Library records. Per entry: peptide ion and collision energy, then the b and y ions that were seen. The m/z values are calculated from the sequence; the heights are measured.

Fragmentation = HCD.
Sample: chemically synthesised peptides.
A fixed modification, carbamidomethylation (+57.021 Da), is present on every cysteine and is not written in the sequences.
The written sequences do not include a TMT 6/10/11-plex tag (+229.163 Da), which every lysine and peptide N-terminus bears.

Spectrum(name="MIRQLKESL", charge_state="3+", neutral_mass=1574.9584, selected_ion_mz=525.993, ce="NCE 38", masses=[132.102, 219.134, 315.702, 361.211, 379.731, 474.295, 551.843, 608.385, 630.396, 705.434, 818.518, 871.539, 946.577], heights=[428, 571, 999, 856, 143, 999, 143, 428, 428, 856, 428, 143, 285], ion=["y_1", "y_2", "b_3++", "b_1", "b_4++", "b_2", "y_7++", "y_8++", "b_3", "y_4", "y_5", "b_5", "y_6"])

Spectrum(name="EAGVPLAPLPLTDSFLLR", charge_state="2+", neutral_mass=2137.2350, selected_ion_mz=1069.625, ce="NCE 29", masses=[175.119, 288.203, 359.213, 430.250, 487.271, 586.340, 635.388, 683.393, 750.414, 776.958, 796.477, 851.462, 867.514, 964.546, 1061.599, 1077.651, 1174.683, 1271.736, 1287.787, 1342.773, 1455.857, 1503.862, 1552.910, 1651.978, 1709.000, 1780.037, 1964.131], heights=[50, 10, 100, 90, 260, 969, 220, 30, 10, 30, 160, 20, 280, 10, 110, 80, 20, 380, 10, 130, 30, 60, 999, 20, 60, 70, 20], ion=["y_1", "y_2", "b_1", "b_2", "b_3", "b_4", "y_5", "b_5", "y_6", "y_14++", "b_6", "y_7", "b_7", "y_8", "y_9", "b_9", "y_10", "y_11", "b_11", "y_12", "y_13", "b_13", "y_14", "y_15", "y_16", "y_17", "b_17"])

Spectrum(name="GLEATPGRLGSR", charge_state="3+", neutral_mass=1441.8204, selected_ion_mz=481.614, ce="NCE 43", masses=[175.119, 262.151, 287.192, 294.682, 319.172, 323.193, 371.720, 400.276, 422.243, 432.257, 457.762, 506.293, 522.283, 529.318, 578.825, 600.355, 634.862, 701.403, 742.432, 914.517], heights=[340, 40, 190, 20, 150, 20, 180, 410, 40, 230, 160, 30, 70, 999, 40, 539, 70, 150, 60, 20], ion=["y_1", "y_2", "b_1", "y_5++", "y_3", "y_6++", "y_7++", "b_2", "y_8++", "y_4", "y_9++", "b_8++", "y_10++", "b_3", "y_11++", "b_4", "b_11++", "b_5", "y_7", "y_9"])

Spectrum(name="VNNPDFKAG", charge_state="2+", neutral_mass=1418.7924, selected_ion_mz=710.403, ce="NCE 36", masses=[147.076, 329.239, 432.245, 443.282, 504.334, 557.324, 637.369, 651.403, 654.377, 672.887, 766.430, 769.404, 863.482, 916.473, 977.525, 1091.568], heights=[30, 699, 20, 420, 250, 699, 310, 999, 60, 190, 100, 709, 669, 140, 180, 350], ion=["y_2", "b_1", "y_6++", "b_2", "y_3", "b_3", "b_7++", "y_4", "b_4", "b_8++", "y_5", "b_5", "y_6", "b_6", "y_7", "y_8"])

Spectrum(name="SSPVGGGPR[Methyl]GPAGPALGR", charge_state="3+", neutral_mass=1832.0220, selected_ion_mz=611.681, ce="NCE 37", masses=[175.119, 232.140, 257.161, 317.202, 345.224, 369.716, 398.227, 404.234, 416.262, 483.286, 513.314, 519.798, 531.812, 548.309, 570.336, 588.833, 600.355, 617.344, 632.354, 641.373, 657.377, 660.865, 666.878, 709.391, 714.398, 715.405, 738.426, 744.910, 758.921, 771.420, 795.447, 801.452, 829.962, 868.473], heights=[999, 200, 30, 480, 130, 170, 70, 819, 60, 70, 270, 210, 40, 150, 440, 60, 490, 150, 110, 220, 200, 939, 60, 60, 230, 529, 579, 669, 210, 629, 859, 170, 330, 40], ion=["y_1", "y_2", "y_5++", "b_1", "y_3", "y_8++", "y_9++", "b_2", "y_4", "y_10++", "y_5", "b_9++", "y_11++", "b_10++", "y_6", "y_13++", "b_4", "y_14++", "b_12++", "y_7", "b_5", "b_13++", "y_15++", "b_14++", "b_6", "y_16++", "y_8", "b_15++", "y_17++", "b_7", "y_9", "b_16++", "b_17++", "b_8"])